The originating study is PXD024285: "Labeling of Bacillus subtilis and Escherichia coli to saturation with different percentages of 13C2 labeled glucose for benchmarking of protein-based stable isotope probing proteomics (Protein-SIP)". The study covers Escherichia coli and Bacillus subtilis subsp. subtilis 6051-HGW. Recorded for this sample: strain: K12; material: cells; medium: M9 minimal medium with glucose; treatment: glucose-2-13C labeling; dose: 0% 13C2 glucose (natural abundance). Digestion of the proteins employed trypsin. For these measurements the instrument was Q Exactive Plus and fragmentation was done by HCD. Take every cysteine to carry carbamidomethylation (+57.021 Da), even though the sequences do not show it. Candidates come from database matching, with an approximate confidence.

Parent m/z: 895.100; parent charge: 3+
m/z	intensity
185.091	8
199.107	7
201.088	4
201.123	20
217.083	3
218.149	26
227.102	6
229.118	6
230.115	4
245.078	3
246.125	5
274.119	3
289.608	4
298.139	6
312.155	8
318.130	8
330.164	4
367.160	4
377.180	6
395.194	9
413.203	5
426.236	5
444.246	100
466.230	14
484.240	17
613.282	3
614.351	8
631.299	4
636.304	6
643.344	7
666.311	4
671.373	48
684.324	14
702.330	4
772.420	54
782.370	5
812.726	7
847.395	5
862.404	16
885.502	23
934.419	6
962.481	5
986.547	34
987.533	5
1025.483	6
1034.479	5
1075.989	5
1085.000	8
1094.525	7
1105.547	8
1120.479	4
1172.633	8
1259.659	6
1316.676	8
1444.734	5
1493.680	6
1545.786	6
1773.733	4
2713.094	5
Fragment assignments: 199.107 -> internal-PE-28, 201.088 -> internal-AE, 201.123 -> a2, 218.149 -> y2, 227.102 -> internal-PE, 229.118 -> b2, 230.115 -> internal-TQ, 246.125 -> internal-SW-28, 274.119 -> internal-SW, 298.139 -> internal-PEA, 312.155 -> b3-18, 330.164 -> b3, 413.203 -> b4-18, 426.236 -> y4-18, 444.246 -> y4, 484.240 -> b5-18, 613.282 -> b6-18, 614.351 -> y6, 631.299 -> b6, 671.373 -> y7, 684.324 -> b7-18, 702.330 -> b7, 772.420 -> y8, 847.395 -> b8-18, 885.502 -> y9, 934.419 -> b9-18, 986.547 -> y10, 1120.479 -> b10-18, 1172.633 -> y11, 1259.659 -> y12, 1316.676 -> y13, 1444.734 -> y14, 1545.786 -> y15
Sequence: EVTTAEAYSWTQGSWTLTGGLPEAK (confidence 99%)
PTMs: none | Molecular formula: C120H179N29O41 | Theoretical neutral mass: 2682.2813 Da | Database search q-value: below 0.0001 | Source protein: Carbamoyl phosphate synthase small chain (carA, P0A6F2) | Residues: 161-185 | Species: Escherichia coli | Observed mass: 2682.278 Da